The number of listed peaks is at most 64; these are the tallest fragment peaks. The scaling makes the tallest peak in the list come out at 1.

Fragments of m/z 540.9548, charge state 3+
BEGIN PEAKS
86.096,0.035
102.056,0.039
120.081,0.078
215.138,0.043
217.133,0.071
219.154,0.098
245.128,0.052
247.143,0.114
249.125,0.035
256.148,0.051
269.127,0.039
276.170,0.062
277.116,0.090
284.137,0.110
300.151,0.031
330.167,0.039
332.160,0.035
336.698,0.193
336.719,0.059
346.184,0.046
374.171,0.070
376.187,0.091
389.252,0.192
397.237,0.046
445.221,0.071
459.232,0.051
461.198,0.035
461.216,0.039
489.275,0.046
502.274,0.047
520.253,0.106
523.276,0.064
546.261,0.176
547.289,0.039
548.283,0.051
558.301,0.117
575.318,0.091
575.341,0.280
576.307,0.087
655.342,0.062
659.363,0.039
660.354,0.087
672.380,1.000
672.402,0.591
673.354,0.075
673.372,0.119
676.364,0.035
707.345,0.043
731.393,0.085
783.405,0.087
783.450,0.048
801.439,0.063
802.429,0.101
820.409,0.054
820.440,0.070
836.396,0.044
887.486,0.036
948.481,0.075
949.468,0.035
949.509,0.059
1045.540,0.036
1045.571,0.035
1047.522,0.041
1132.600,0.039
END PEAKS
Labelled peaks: [(86.096, "imm. L/I"), (102.056, "imm. E"), (120.081, "imm. F"), (215.138, "internal IT"), (217.133, "internal PF-CO"), (245.128, "internal PF"), (247.143, "b2"), (249.125, "internal FE-CO"), (276.170, "y2"), (277.116, "internal FE"), (330.167, "internal EIS"), (332.160, "internal SPF"), (336.698, "y5 2+"), (374.171, "internal PFE"), (376.187, "b3"), (389.252, "y3"), (489.275, "b4"), (523.276, "y8 2+"), (558.301, "b5-H2O"), (575.341, "y4"), (576.307, "b5"), (655.342, "b6-H2O"), (672.380, "y5"), (673.354, "b6"), (783.405, "y6-H2O"), (801.439, "y6"), (802.429, "b7-H2O"), (820.409, "b7"), (948.481, "y7"), (949.468, "b8"), (1045.540, "y8"), (1132.600, "y9")]
What it could be:
#1 VFEISPFEPWITR (confidence 99%)
Modified residues: none
Chemical formula: C79H113N17O20
Monoisotopic mass: 1619.8348 Da
Bonds covered: 10 of 12
Protein match: NADH dehydrogenase [ubiquinone] 1 alpha subcomplex subunit 9, mitochondrial (NDUFA9, Q16795)
Observed mass: 1619.843 Da

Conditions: The sample originates from Homo sapiens. Experimental condition: strain: 585A1 induced pluripotent stem cell line; material: cells. Proteins were digested with trypsin. Spectrometer: TripleTOF 5600.